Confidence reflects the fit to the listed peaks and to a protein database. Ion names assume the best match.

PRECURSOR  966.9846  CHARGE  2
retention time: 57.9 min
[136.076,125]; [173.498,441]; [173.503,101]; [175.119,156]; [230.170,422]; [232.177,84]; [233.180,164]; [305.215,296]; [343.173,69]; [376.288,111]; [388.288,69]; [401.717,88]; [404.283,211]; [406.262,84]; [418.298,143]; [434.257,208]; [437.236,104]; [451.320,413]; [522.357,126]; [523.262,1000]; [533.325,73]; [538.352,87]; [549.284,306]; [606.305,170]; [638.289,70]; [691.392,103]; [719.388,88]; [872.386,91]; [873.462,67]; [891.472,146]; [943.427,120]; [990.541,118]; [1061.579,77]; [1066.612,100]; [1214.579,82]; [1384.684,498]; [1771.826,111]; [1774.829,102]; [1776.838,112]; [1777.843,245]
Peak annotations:
175.12 y1 +R
523.26 y4 +YQG
638.29 y5 +D
872.39 y7 +AY
943.43 y8 +A
1214.58 y11 +TAV
1384.68 y13 +GL
434.26 b1 +[+304.2071]-E
549.28 b2 +D
606.31 b3 +G
719.39 b4 +L
891.47 b6 +TA
990.54 b7 +V
1061.58 b8 +A
343.17 y3-NH3
873.46 b6-H2O
406.26 a1
691.39 a4
136.08 imm. Y
305.22 cleaved tag
Candidates:
1. [+304.2071]-EDGLTAVAAYDYQGR 0.99
Matched intensity: 54% | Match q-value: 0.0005 | Protein: Plexin-A1 (Plxna1, A0A8I6AGW9) | Location: 530-544 | Protein's organism: Rattus norvegicus | Residues whose order the peaks leave open: T5-A6, A9-Y10, Y12-G14

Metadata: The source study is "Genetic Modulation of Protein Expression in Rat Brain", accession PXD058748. The sample comes from Rattus norvegicus. Conditions of this sample: material: whole brain. The protease used was trypsin. Spectra from Orbitrap Fusion, fragmentation method HCD.